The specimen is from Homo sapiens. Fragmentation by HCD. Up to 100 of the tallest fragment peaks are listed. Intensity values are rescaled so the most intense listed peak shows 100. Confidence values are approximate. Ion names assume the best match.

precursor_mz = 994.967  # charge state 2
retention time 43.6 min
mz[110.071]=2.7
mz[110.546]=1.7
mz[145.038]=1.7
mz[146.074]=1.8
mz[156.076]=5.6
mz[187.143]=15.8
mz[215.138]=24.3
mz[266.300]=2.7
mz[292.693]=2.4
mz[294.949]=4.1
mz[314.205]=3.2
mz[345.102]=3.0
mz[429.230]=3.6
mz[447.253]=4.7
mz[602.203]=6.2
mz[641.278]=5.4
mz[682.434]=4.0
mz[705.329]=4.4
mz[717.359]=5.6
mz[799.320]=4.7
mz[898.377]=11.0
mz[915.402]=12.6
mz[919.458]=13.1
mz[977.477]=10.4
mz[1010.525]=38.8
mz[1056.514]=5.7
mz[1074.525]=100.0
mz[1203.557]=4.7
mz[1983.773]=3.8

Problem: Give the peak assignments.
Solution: 156.076 y1, 717.359 y6, 977.477 y8, 1074.525 y9, 1203.557 y10, 215.138 b2, 314.205 b3, 429.230 b4, 915.402 b8, 1010.525 y9-CH4SO, 1056.514 y9-H2O, 641.278 b6-NH3, 898.377 b8-NH3, 187.143 a2, 345.102 internal-DND, 705.329 internal-PPYSM(ox)I, 110.071 imm. H

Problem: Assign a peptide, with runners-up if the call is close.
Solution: TLVDNDQEPPYSM(ox)ITLH (99%)

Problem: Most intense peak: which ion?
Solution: The peak at m/z 1074.525 comes from y9, that is, the last 9 residues (PPYSMITLH), charge 1+.

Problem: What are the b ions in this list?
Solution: b2, b3, b4 and b8.

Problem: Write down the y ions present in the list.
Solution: y1, y6, y8, y9 and y10.

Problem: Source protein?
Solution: RING finger and SPRY domain-containing protein 1 (RSPRY1, Q96DX4), residues 113 to 129.